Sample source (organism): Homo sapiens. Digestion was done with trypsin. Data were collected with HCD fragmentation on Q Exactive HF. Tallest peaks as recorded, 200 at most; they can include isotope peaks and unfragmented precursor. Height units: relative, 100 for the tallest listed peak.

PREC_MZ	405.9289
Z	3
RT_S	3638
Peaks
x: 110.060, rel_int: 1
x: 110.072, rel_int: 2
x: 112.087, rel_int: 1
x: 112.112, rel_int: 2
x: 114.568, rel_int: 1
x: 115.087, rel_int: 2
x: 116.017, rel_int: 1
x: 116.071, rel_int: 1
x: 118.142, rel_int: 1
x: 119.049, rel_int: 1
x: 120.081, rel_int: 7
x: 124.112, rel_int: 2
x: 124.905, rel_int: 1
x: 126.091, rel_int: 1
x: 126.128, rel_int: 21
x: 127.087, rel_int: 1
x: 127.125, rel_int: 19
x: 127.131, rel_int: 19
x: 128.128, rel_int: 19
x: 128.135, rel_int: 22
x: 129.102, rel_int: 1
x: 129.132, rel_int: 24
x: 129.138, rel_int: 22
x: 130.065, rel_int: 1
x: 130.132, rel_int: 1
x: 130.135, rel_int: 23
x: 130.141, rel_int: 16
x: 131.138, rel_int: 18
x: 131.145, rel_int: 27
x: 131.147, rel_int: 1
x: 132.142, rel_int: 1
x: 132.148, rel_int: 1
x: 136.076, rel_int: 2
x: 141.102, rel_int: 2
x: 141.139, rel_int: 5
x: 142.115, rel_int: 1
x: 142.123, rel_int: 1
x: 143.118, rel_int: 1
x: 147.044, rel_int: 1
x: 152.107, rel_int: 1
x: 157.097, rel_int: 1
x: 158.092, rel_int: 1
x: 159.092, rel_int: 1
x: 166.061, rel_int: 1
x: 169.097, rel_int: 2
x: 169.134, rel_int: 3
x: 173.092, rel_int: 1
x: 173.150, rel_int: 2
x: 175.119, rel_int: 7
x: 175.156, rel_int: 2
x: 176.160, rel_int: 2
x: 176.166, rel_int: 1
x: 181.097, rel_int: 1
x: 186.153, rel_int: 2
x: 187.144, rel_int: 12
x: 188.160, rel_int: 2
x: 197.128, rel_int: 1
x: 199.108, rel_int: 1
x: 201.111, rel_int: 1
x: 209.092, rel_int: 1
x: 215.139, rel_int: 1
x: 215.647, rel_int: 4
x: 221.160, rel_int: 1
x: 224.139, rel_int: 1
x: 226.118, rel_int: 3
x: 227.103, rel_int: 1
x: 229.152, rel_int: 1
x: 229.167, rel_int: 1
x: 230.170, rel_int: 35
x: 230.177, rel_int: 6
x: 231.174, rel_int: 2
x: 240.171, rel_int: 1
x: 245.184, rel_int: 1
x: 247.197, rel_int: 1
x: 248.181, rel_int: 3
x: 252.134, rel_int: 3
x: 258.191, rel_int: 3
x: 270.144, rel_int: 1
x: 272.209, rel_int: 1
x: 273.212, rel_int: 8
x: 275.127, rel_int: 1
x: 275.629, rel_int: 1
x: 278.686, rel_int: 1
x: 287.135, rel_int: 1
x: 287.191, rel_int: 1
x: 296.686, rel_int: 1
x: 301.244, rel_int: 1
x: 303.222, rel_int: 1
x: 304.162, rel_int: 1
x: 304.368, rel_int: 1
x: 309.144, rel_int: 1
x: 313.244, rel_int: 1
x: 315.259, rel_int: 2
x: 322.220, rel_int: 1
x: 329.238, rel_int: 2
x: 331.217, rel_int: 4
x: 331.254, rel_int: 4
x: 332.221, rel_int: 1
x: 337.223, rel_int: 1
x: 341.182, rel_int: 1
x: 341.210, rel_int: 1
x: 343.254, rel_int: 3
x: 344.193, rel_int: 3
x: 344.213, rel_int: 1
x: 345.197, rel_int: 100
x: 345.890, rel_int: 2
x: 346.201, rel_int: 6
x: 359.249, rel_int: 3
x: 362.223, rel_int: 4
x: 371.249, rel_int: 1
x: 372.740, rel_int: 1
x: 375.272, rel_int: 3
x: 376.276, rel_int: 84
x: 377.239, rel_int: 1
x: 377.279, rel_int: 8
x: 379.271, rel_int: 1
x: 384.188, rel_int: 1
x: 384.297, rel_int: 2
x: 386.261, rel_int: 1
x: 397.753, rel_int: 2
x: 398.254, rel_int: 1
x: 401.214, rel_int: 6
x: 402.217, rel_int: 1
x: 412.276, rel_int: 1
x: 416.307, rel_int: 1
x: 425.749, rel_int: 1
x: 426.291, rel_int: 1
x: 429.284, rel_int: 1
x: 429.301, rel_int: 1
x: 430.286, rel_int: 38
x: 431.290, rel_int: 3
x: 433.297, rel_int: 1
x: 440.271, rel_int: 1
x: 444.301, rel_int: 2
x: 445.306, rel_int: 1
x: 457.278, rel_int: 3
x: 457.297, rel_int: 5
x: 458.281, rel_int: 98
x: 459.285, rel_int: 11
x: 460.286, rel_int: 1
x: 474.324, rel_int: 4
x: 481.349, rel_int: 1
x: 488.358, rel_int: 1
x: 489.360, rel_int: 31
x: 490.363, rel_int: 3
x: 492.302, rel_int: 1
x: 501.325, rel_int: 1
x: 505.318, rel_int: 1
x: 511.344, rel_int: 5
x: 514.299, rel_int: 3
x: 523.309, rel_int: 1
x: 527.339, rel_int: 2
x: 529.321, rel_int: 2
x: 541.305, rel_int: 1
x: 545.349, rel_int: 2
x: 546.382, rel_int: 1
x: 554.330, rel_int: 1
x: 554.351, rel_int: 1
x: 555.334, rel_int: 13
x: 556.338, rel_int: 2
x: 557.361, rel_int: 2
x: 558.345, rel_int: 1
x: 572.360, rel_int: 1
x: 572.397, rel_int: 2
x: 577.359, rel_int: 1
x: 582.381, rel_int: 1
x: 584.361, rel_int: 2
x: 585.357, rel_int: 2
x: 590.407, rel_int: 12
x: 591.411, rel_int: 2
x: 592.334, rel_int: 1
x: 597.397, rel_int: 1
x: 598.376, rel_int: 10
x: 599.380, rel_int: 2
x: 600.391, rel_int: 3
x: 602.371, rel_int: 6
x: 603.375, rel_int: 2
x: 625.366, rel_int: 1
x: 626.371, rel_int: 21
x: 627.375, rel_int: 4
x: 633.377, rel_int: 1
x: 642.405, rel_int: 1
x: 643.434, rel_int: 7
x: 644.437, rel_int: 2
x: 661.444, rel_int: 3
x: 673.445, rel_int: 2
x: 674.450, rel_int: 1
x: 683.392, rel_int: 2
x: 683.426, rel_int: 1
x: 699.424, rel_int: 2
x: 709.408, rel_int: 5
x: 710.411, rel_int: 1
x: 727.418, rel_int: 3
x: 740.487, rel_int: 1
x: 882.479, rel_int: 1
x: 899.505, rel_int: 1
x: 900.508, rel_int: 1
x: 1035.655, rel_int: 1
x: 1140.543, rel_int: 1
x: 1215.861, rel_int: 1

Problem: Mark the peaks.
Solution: 376.276 is y1 +K[+229.1629]; 489.360 is y2 +L; 245.184 is y2++; 590.407 is y3 +T; 661.444 is y4 +A; 345.197 is b1 +[+229.1629]-D; 458.281 is b2 +I; 555.334 is b3 +P; 626.371 is b4 +A; 727.418 is b5 +T; 359.249 is y1-NH3; 572.397 is y3-H2O; 287.191 is y3-NH3++; 643.434 is y4-H2O; 322.220 is y4-H2O++; 740.487 is y5-H2O; 440.271 is b2-H2O; 709.408 is b5-H2O; 430.286 is a2; 527.339 is a3; 598.376 is a4; 699.424 is a5; 141.102 is internal PA-CO; 169.097 is internal PA; 173.092 is internal AT; 187.144 is internal TL-CO; 197.128 is internal TL-H2O; 215.139 is internal TL; 252.134 is internal PAT-H2O; 270.144 is internal PAT; 230.170 is cleaved tag; 126.128 is tag reporter; 127.125 is tag reporter; 127.131 is tag reporter; 128.128 is tag reporter; 128.135 is tag reporter; 129.132 is tag reporter; 129.138 is tag reporter; 130.132 is tag reporter; 130.135 is tag reporter; 130.141 is tag reporter; 131.138 is tag reporter; 131.145 is tag reporter; 131.147 is tag reporter; 132.142 is tag reporter iso1; 132.148 is tag reporter iso1; 231.174 is cleaved tag iso1; 346.201 is b1 iso1; 377.279 is y1 iso1; 431.290 is a2 iso1; 459.285 is b2 iso1; 460.286 is b2 iso2; 490.363 is y2 iso1; 556.338 is b3 iso1; 591.411 is y3 iso1; 599.380 is a4 iso1; 627.375 is b4 iso1; 644.437 is y4-H2O iso1; 710.411 is b5-H2O iso1

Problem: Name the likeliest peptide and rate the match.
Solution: [+229.1629]-DIPATLK[+229.1629]
P(correct): 99%
Lower-ranked matches: n/a

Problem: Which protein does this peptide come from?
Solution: Histamine N-methyltransferase (HNMT, P50135), residues 150 to 156.

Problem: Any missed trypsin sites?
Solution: Missed cleavages: none.